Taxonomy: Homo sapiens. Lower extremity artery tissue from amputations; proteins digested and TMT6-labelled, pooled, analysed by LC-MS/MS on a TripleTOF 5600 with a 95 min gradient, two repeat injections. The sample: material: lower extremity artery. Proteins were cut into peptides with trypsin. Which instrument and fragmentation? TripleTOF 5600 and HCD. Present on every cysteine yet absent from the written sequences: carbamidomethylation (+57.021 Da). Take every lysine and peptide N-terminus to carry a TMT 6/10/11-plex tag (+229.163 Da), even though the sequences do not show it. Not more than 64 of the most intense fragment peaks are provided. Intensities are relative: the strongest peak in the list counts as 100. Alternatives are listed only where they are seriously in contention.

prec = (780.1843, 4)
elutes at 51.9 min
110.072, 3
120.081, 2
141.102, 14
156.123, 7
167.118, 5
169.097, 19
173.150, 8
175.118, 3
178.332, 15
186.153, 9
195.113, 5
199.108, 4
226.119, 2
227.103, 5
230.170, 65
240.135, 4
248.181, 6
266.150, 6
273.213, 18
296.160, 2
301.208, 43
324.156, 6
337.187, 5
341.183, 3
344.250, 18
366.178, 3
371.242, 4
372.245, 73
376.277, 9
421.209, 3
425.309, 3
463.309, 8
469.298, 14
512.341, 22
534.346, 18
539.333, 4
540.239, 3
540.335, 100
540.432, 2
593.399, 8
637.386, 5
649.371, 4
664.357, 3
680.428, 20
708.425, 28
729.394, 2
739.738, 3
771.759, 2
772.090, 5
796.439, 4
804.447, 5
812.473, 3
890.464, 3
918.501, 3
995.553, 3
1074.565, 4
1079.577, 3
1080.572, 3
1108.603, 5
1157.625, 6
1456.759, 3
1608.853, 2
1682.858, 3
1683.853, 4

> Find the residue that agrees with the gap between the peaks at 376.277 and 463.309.
A difference of 87.032 is observed; it matches serine (S), residue mass 87.032.

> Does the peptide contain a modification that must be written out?
No, none to report.

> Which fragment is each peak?
y1 +K: 376.277
y2 +S: 463.309
y3 +A: 534.346
y4 +D: 649.371
y5 +F: 796.439
y13++: 995.553
y15++ +PE: 1108.603
y16+++ +P: 771.759
b1 +A: 301.208
b2 +A: 372.245
b3 +P: 469.298
b4 +A: 540.335
b5 +P: 637.386
b6 +A: 708.425
b14++: 804.447
a1: 273.213
a2: 344.250
a4: 512.341
a6: 680.428
internal-AP-CO: 141.102
internal-PP-CO: 167.118
internal-AP: 169.097
internal-PP: 195.113
internal-PE-CO: 199.108
internal-PE: 227.103
internal-APA: 240.135
internal-PAP: 266.150
internal-PPE: 324.156
internal-APAP: 337.187
internal-PPPE: 421.209
internal-PKEVE: 812.473
imm F: 120.081
intact tag: 230.170
y16+++ isotope: 772.090

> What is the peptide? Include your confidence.
#1 AAPAPAPPPEPERPKEVEFDASK | 0.99

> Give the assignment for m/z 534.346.
For m/z 534.346, the assignment is y3: the last 3 residues (ASK), charge 1+.

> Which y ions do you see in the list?
y1, y2, y3, y4, y5, y13, y15 and y16.